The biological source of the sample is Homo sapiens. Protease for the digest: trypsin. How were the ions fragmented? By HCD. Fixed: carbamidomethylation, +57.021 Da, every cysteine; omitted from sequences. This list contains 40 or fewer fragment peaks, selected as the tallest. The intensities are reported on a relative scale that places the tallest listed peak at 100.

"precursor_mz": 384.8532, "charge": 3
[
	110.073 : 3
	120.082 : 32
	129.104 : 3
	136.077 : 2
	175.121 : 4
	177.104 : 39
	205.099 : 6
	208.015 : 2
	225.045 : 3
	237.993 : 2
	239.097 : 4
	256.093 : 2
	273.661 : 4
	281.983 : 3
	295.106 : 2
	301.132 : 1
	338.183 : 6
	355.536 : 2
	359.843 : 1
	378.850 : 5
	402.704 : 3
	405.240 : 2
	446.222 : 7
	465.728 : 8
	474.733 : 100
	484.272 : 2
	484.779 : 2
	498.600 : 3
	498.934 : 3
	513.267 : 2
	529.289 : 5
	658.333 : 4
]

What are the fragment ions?
120.082: immonium F
175.121: y1
177.104: a2
205.099: b2
273.661: y5²⁺
338.183: y6²⁺
378.850: prec-H2O³⁺
402.704: y7²⁺
446.222: y8²⁺
465.728: y9-H2O²⁺
474.733: y9²⁺
529.289: y5-NH3
658.333: y6-NH3

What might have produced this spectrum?
GFGSEEGSRAR - secure